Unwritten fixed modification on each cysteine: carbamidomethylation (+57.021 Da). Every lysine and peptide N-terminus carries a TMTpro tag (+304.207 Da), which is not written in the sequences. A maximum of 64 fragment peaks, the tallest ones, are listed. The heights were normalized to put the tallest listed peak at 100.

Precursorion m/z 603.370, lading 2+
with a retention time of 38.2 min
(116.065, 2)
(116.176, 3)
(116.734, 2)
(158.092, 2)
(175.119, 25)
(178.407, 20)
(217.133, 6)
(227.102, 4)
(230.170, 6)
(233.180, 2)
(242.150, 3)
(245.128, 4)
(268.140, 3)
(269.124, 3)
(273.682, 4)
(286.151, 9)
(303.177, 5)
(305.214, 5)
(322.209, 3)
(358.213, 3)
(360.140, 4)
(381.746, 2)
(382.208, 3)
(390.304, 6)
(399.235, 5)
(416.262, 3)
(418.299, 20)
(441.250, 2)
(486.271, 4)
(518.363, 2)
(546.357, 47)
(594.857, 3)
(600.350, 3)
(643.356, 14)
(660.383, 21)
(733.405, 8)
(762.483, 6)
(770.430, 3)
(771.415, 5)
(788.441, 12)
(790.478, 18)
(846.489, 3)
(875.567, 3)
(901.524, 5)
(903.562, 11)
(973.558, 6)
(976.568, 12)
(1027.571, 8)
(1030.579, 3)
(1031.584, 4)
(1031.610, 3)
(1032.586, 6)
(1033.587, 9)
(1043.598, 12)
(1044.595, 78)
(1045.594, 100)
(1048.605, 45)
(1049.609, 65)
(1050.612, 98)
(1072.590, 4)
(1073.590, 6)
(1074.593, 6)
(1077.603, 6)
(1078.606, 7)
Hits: {"LQPFLQR": "98%"}
Modifications: only the fixed ones; Monoisotopic mass: 1204.7253 Da; Explained intensity: 28%; Cleavages seen: 5 of 6; From protein: Large proline-rich protein BAG6 (BAG6, P46379); Position in protein: 290-296; Organism: Homo sapiens; Residues whose order the peaks leave open: P3-F4
Fragment annotation: 175.12 [y1] | 303.18 [y2] | 416.26 [y3] | 660.38 [y5] | 788.44 [y6] | 418.30 [b1] | 546.36 [b2] | 790.48 [b4] | 903.56 [b5] | 158.09 [y1-NH3] | 286.15 [y2-NH3] | 399.24 [y3-NH3] | 643.36 [y5-NH3] | 771.42 [y6-NH3] | 390.30 [a1] | 518.36 [a2] | 762.48 [a4] | 875.57 [a5] | 594.86 [prec-NH3^2+] | 358.21 [int. PFL] | 486.27 [int. QPFL] | 305.21 [tag ion]

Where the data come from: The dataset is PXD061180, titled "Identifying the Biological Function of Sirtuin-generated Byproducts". The sample is from Homo sapiens. Sample details: strain: HCT116; material: cell lysate; extract: soluble fraction after 48-58 °C heat gradient; multiplexed treatments: water control, O-acetyl-ADP-ribose, ADP-ribose, nicotinamide, NAD, AMP (1 mM each). Enzyme: trypsin. Mass spectrometer: Orbitrap Fusion Lumos. Fragmentation method: HCD.